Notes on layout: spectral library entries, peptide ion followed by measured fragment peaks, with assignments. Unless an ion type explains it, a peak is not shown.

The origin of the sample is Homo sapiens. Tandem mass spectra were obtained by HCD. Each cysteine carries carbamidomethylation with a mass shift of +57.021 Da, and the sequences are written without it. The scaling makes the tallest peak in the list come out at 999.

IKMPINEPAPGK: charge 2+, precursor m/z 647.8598
129.102 999 y1-H2O
130.086 116 y1-NH3
147.112 178 y1
204.134 79 y2
242.185 360 b2
283.177 93 y3-H2O
301.186 447 y3
325.186 55 internal PIN
349.202 55 b6++
355.216 85 b3-H2O
373.225 452 b3
454.230 90 internal PINE
461.753 100 y9++
469.274 463 y5
527.269 64 y10++
580.307 57 y6-H2O
622.315 118 internal PINEPA
712.363 117 y7
826.441 61 b7
922.496 902 y9
1053.537 403 y10
Certainty: 0.99

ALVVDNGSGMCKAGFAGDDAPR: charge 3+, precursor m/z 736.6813
120.081 131 imm(F)
157.134 694 a2
171.150 195 internal VV-CO
175.120 226 y1
185.129 999 b2
185.165 150 internal LV-CO
199.144 92 internal VV
213.161 143 internal LV
272.173 119 y2
284.198 552 b3
289.133 70 internal CK
343.210 466 y3
383.266 71 b4
458.238 251 y4
630.287 242 y6
632.791 73 y12++
701.325 241 y7
726.826 123 y14++
770.340 142 y15++
798.850 157 y16++
799.356 257 y16++ isotope
847.359 96 y17-NH3++
848.386 127 y8
855.874 329 y17++
904.375 74 y18-H2O++
905.410 353 y9
913.387 635 y18++
954.406 101 y19-NH3++
962.920 518 y19++
976.450 270 y10
1012.454 340 y20++
1104.538 78 y11
Certainty: 0.99

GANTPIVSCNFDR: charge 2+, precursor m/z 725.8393
101.071 79 a2
120.081 29 imm(F)
129.066 136 b2
175.119 132 y1
183.149 136 internal PI-CO
188.102 100 internal NT-CO
198.087 50 internal NT-H2O
211.144 87 internal PI
216.097 135 internal NT
225.099 19 b3-H2O
243.108 106 b3
310.211 35 internal PIV
316.160 35 a4
326.145 57 b4-H2O
327.126 11 b4-NH3
344.155 145 b4
424.183 12 b5-NH3
536.282 33 b6-H2O
551.256 30 y4
554.264 120 y9++
595.780 28 y10-H2O++
635.352 12 b7-H2O
652.805 53 y11-H2O++
711.284 63 y5
716.834 37 parent-H2O++
717.320 25 parent-NH3++
781.287 26 y6-NH3
798.318 334 y6
897.387 359 y7
1010.468 139 y8
1089.514 51 y9-H2O
1090.492 28 y9-NH3
1107.523 999 y9
1208.568 42 y10
Certainty: 0.99